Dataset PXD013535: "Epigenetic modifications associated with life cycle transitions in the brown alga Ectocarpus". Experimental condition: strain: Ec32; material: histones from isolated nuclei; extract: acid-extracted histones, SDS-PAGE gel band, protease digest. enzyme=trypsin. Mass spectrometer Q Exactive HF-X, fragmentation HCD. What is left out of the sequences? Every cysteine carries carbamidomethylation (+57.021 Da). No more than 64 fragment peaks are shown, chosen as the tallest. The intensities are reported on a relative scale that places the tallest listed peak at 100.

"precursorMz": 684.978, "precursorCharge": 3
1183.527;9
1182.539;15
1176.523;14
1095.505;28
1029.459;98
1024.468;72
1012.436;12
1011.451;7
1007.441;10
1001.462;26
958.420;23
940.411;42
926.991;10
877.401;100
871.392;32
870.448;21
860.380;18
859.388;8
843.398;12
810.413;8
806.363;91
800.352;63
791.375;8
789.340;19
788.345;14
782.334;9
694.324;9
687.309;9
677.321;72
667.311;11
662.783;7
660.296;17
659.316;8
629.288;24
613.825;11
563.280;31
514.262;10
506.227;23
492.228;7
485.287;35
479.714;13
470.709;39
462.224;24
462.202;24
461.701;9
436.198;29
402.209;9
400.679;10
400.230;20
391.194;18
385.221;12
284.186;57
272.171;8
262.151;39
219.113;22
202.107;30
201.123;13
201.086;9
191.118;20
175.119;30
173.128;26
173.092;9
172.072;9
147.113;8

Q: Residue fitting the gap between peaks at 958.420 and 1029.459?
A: Spacing 71.039 -> alanine (A), residue mass 71.037.

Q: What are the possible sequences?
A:
1. RLDEDGNASAFAENTAESR: 99%

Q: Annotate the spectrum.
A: 175.119 (y(1)+), 262.151 (y(2)+), 391.194 (y(3)+), 563.280 (y(5)+), 677.321 (y(6)+), 806.363 (y(7)+), 877.401 (y(8)+), 1024.468 (y(9)+), 1095.505 (y(10)+), 1182.539 (y(11)+), 385.221 (b(3)+), 514.262 (b(4)+), 629.288 (b(5)+), 800.352 (b(7)+), 400.679 (b(7)++), 871.392 (b(8)+), 436.198 (b(8)++), 958.420 (b(9)+), 479.714 (b(9)++), 1029.459 (b(10)+), 1176.523 (b(11)+), 659.316 (y(6)-H2O+), 660.296 (y(6)-NH3+), 788.345 (y(7)-H2O+), 789.340 (y(7)-NH3+), 859.388 (y(8)-H2O+), 860.380 (y(8)-NH3+), 1007.441 (y(9)-NH3+), 782.334 (b(7)-H2O+), 940.411 (b(9)-H2O+), 470.709 (b(9)-H2O++), 1011.451 (b(10)-H2O+), 1012.436 (b(10)-NH3+), 506.227 (b(10)-H2O++), 843.398 (a(8)+), 1001.462 (a(10)+), 172.072 (int(GN)), 173.092 (int(TA)), 191.118 (int(AF-CO)), 201.086 (int(AE)), 219.113 (int(AF))

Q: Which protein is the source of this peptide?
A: Uncharacterized protein (Esi_0175_0005, D7FN40), residues 11 to 29; it is shared, with other genes numbering 1.